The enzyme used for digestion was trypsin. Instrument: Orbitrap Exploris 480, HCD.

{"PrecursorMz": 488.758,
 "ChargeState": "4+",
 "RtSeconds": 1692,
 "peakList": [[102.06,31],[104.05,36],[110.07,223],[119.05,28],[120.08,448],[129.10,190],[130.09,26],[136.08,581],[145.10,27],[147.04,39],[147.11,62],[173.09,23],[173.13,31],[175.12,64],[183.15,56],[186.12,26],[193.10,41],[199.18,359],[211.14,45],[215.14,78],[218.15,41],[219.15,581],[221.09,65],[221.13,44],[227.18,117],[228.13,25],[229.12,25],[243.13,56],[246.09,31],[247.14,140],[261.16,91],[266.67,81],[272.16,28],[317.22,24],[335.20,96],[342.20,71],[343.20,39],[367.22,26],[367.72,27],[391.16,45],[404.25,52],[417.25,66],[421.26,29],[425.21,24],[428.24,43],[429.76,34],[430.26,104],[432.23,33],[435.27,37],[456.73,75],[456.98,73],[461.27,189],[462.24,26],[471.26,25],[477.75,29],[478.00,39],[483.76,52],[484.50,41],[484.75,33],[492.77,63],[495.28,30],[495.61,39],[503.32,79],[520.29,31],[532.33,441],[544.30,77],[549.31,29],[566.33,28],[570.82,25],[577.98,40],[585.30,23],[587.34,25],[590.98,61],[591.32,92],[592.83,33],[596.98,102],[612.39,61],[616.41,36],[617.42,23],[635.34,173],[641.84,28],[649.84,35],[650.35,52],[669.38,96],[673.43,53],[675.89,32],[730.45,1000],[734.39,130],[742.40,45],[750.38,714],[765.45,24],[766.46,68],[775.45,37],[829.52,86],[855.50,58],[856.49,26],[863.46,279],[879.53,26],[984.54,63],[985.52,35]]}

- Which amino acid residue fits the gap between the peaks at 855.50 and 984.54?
  The spacing comes out at 129.04. That corresponds to glutamate (E), residue mass 129.04.

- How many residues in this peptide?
  Residues: 17.

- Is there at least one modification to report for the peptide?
  No, there is none to report.

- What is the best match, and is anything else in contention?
  * YGTFGKNSIESVHPFLR (prob. 99%)

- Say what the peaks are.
  750.38 → b14-H2O++
136.08 → immonium Y
120.08 → immonium F
532.33 → y4+
110.07 → immonium H
596.98 → y16+++
669.38 → y5+
335.20 → y5++
266.67 → y4++
544.30 → y14+++
221.09 → b2+
175.12 → y1+
492.77 → y8++
984.54 → y8+
855.50 → y7+
483.76 → y8-H2O++
742.40 → y13++
428.24 → y7++
193.10 → a2+
484.50 → p-NH3++++
577.98 → y15+++
495.61 → y13+++ isotope
435.27 → y3+
649.84 → y11++
592.83 → y10++
484.75 → b9++
102.06 → immonium E
495.28 → y13+++
549.31 → y9++

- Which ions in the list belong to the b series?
  b2 and b9.

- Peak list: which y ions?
  y1, y3, y4, y5, y7, y8, y9, y10, y11, y13, y14, y15 and y16.